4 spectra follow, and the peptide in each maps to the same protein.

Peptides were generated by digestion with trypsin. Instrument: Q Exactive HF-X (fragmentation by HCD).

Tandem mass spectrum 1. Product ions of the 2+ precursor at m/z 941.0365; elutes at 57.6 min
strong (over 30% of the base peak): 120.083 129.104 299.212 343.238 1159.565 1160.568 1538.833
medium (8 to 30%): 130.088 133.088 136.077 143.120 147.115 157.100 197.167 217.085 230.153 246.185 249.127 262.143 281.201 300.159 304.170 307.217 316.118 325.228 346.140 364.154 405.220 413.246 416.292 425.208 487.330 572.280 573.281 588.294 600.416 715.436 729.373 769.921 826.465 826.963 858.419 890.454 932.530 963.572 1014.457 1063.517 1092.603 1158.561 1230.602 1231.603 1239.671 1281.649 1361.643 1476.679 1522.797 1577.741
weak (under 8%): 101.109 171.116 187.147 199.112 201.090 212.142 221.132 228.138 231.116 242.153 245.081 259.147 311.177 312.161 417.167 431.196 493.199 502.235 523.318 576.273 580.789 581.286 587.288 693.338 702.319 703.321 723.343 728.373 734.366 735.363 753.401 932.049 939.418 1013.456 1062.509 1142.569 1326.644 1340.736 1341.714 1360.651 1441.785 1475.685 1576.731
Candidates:
* KTIPTTFEFTDIAGIVK	99%
Ion assignments:
y1: 147.12
y2: 246.19
y4: 416.29
y5: 487.33
y6: 600.42
y7: 715.44
y9: 963.57
y10: 1092.60
y11: 1239.67
y12: 1340.74
y13: 1441.79
y14: 1538.83
y14^2+: 769.92
y15^2+: 826.47
b2: 230.15
b3: 343.24
b11: 1281.65
b14: 1522.80
y1-H2O: 129.10
y1-NH3: 130.09
b2-H2O: 212.14
b3-H2O: 325.23
a1: 101.11
parent-NH3^2+: 932.53
int IAG: 242.15
int PTT: 300.16
int FTD: 364.15
int TIPT: 413.25
int EFTD: 493.20
int PTTFE: 576.27
int PTTFEF: 723.34
imm. F: 120.08
y15^2+ 13C: 826.96
Further peaks fit a co-eluting peptide: GVFTDEAPGFEGVFYDK, 2+, precursor 939.45. Ions: b2 157.10, y2 262.14, b3 304.17, b4 405.22, y3 425.21, y4 572.28, y6 728.37, y10 1158.56

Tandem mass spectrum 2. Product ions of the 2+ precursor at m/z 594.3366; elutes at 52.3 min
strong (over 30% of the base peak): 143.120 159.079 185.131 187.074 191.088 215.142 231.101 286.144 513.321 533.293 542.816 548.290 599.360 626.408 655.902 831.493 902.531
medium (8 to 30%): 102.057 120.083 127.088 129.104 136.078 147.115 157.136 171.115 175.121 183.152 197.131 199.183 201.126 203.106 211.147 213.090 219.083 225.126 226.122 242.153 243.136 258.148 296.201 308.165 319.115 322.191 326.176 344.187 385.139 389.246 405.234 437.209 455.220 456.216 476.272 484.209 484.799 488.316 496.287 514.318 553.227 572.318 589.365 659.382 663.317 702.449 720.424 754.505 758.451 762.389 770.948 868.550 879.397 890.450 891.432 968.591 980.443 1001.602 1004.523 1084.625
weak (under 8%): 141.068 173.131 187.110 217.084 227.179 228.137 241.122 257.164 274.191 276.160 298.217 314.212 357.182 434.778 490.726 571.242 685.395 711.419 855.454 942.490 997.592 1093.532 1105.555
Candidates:
* DAVAELTVLEK	99%
Ion assignments:
y1: 147.12
y2: 276.16
y3: 389.25
y4: 488.32
y5: 589.37
y6: 702.45
y7: 831.49
y8: 902.53
y9: 1001.60
b2: 187.07
b3: 286.14
b4: 357.18
y1-H2O: 129.10
a2: 159.08
a3: 258.15
imm. E: 102.06

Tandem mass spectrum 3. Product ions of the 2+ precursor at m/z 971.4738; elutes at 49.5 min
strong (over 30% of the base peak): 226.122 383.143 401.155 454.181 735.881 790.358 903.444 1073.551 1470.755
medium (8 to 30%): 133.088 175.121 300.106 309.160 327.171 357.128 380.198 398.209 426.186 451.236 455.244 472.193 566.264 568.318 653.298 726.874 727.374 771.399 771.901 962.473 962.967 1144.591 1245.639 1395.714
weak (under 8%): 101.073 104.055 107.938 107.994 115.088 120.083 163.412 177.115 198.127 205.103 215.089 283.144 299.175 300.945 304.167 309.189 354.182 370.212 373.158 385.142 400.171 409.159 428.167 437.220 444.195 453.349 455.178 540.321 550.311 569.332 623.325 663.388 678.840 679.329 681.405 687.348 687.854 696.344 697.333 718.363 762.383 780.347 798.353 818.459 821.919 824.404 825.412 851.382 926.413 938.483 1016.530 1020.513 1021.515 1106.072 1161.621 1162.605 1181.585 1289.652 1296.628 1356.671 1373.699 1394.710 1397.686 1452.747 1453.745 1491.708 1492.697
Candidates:
* (-17.03)-QGMTAPQTAGIIHSDFER	99%
Ion assignments:
y1: 175.12
y2: 304.17
y3: 451.24
y4: 566.26
y5: 653.30
y6: 790.36
y7: 903.44
y8: 1016.53
y9: 1073.55
y10: 1144.59
y11: 1245.64
y11^2+: 623.33
y12: 1373.70
y12^2+: 687.35
y13: 1470.76
y13^2+: 735.88
y14^2+: 771.40
y15^2+: 821.92
b3: 300.11
b4: 401.16
b5: 472.19
b8: 798.35
b10: 926.41
b13: 1289.65
b15: 1491.71
y12-NH3: 1356.67
y12-NH3^2+: 678.84
y13-H2O: 1452.75
y13-H2O^2+: 726.87
y13-NH3^2+: 727.37
b4-H2O: 383.14
b5-H2O: 454.18
b8-H2O: 780.35
b9-H2O: 851.38
a4: 373.16
a5: 444.20
parent-H2O^2+: 962.47
parent-NH3^2+: 962.97
int PQ-CO: 198.13
int PQ: 226.12
int PQT-H2O: 309.16
int PQT: 327.17
int TAPQ: 398.21
int PQTAGI: 568.32
imm. Q: 101.07
imm. M: 104.06
imm. F: 120.08
y12^2+ 13C: 687.85
y14^2+ 13C: 771.90

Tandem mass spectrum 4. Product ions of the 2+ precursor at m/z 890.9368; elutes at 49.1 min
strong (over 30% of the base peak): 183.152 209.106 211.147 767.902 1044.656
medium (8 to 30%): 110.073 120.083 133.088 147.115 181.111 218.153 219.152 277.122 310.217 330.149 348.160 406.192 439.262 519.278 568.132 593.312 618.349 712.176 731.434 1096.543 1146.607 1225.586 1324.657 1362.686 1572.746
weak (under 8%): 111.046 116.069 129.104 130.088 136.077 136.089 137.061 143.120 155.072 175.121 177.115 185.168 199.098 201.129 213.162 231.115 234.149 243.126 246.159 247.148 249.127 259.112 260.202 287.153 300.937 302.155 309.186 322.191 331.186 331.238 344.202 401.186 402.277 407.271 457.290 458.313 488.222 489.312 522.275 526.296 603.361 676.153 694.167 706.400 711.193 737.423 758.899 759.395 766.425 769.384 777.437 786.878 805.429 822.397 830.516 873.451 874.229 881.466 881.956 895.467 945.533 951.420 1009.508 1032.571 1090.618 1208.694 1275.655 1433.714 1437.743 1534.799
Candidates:
* EFAASENSDVIVIC(+57.02)AR	90%
Ion assignments:
y1: 175.12
y2: 246.16
y3: 406.19
y4: 519.28
y5: 618.35
y6: 731.43
y8: 945.53
y9: 1032.57
y10: 1146.61
y11: 1275.66
y12: 1362.69
y13: 1433.71
b2: 277.12
b3: 348.16
b2-H2O: 259.11
b3-H2O: 330.15
b4-H2O: 401.19
b5-H2O: 488.22
a2: 249.13
imm. F: 120.08
Further peaks fit a co-eluting peptide: FVPIVESNEYNSAIAK, 2+, precursor 890.97. Ions: y1 147.12, y2 218.15, b2 247.15, y3 331.24, b3 344.20, y4 402.28, b4 457.29, y5 489.31, y7 766.43, y8 895.47, y9 1009.51, y10 1096.54, y11 1225.59, y12 1324.66, y13 1437.74, y14 1534.80

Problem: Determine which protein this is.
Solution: Ribosome-binding ATPase YchF (ychF, A0A2R8A441, Carnobacterium divergens).

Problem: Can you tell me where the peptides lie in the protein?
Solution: KTIPTTFEFTDIAGIVK (62-78), DAVAELTVLEK (157-167), EFAASENSDVIVICAR (227-242), QGMTAPQTAGIIHSDFER (300-317).

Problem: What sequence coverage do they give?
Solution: Covered residues: 62/366 (17%).